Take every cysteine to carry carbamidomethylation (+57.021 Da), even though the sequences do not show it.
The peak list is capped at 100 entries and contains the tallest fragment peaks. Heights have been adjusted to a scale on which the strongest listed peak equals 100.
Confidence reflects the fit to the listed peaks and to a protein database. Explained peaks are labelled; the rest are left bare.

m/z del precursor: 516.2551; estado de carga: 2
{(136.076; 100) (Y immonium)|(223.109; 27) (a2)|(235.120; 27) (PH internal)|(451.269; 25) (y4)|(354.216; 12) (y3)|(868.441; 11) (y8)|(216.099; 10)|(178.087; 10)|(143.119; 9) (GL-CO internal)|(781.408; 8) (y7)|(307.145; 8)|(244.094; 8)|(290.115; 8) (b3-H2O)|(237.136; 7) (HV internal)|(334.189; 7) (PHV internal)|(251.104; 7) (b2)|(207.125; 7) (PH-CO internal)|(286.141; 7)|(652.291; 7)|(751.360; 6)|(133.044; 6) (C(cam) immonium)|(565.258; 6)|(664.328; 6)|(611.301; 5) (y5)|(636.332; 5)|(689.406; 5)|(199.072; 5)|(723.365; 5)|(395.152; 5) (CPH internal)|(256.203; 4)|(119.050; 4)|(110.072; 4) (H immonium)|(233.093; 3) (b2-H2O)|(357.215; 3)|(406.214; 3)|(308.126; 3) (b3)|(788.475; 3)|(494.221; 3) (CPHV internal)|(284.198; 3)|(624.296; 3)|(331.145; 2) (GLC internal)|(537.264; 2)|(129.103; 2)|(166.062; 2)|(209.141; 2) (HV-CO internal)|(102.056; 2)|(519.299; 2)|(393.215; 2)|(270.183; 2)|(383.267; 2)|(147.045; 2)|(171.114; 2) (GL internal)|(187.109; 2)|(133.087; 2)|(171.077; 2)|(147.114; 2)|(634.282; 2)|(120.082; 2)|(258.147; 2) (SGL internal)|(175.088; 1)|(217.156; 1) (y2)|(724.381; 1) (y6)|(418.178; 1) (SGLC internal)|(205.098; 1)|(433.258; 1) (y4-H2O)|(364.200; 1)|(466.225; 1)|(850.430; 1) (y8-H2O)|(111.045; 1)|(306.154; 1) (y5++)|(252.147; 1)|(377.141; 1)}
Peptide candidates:
#1 YSGLCPHVV - 0.99
Calculated mass: 1030.4906 Da
Matched intensity: 67%
Protein's organism: Homo sapiens
Measured neutral mass: 1030.496 Da
Order not fixed by the main ion series: none

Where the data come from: Origin (species): Homo sapiens. Sample conditions: clinical group: histologically normal; time: adult; material: liver; extract: basic reversed-phase peptide fractionation; method: basic reversed-phase fractionation, LTQ Orbitrap Velos; fraction: 04. The fragmentation method was HCD.